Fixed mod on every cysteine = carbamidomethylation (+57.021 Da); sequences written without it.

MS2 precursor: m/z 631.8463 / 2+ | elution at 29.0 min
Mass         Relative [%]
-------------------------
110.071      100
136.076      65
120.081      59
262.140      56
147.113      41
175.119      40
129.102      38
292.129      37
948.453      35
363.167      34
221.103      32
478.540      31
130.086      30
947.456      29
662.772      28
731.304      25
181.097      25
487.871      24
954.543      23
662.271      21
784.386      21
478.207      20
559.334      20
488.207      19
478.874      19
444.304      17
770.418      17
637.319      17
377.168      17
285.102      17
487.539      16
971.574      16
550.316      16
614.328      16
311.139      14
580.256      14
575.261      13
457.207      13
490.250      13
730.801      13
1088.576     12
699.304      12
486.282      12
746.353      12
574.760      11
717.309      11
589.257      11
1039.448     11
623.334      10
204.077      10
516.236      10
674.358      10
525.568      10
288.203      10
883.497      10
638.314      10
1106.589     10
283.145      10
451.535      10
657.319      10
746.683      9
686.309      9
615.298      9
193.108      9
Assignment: YQAILDDLRR (almost certain)
Mods: none
Matched intensity: 25%
Cleavages seen: 7 of 9
Order not fixed by the main ion series: L8-R9
Explained peaks:
136.076 Y immonium
175.119 y1
292.129 b2
363.167 b3
444.304 y3
486.282 y8 2+
550.316 y9 2+
559.334 y4
623.334 prec-NH3 2+
674.358 y5
770.418 y6-NH3
883.497 y7-NH3
954.543 y8-NH3
971.574 y8
1088.576 b9

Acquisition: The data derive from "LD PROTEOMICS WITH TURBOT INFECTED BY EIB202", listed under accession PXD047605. The sample comes from Scophthalmus maximus. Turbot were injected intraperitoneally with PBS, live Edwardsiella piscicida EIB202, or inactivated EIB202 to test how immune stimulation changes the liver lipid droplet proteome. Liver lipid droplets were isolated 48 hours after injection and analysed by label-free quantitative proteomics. Sample conditions: material: liver lipid droplets; time: 48 hours post-injection; treatment: PBS injection (control). Digestion was done with trypsin. Instrument and fragmentation method: Q Exactive HF, HCD.